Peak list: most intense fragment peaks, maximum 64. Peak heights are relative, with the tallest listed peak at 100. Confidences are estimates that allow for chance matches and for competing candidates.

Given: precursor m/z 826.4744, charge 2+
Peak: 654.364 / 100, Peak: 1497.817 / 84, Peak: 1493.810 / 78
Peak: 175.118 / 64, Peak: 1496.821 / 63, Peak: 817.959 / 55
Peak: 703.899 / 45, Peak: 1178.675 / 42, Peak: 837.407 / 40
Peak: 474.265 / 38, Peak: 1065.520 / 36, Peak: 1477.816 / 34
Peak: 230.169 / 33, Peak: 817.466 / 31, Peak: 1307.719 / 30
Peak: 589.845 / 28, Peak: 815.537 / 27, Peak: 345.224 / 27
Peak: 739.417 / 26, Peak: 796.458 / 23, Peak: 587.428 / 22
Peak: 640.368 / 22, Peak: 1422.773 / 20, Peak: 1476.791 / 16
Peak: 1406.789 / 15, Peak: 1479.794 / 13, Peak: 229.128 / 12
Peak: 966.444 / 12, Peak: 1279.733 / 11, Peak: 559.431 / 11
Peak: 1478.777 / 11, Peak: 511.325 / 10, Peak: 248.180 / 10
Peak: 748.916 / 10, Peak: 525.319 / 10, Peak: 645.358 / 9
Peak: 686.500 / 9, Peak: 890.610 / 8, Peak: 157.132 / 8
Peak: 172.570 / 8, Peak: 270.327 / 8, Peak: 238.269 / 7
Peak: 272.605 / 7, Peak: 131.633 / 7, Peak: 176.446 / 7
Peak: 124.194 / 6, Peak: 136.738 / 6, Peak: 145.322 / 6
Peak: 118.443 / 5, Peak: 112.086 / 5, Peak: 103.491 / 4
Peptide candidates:
1) [TMT6plex]-K[TMT6plex]VESFEEVAR, 0.99
Explained intensity: 63%; Backbone bonds with an ion: 8 of 9; Protein's organism: Felis catus; Residues whose order the peaks leave open: S4-F5
Peaks accounted for:
654.36 b7++
175.12 y1
817.96 parent-NH3++
703.90 b8++
1178.68 b6
837.41 y7
474.27 y4
1065.52 y9
1477.82 b9
230.17 whole tag
817.47 parent-H2O++
1307.72 b7
589.85 b6++
815.54 b3
345.22 y3
739.42 b9++
587.43 b1
1406.79 b8
229.13 y2-NH3
966.44 y8
1279.73 a7
559.43 a1
525.32 b5++
645.36 b7-H2O++
686.50 b2
112.09 imm R-NH3

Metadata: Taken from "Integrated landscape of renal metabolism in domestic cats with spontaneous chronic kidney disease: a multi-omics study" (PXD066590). Material from Felis catus was analysed. Experimental condition: material: kidney cortex. Digestion was done with trypsin. The mass spectrometer was Orbitrap Fusion Lumos.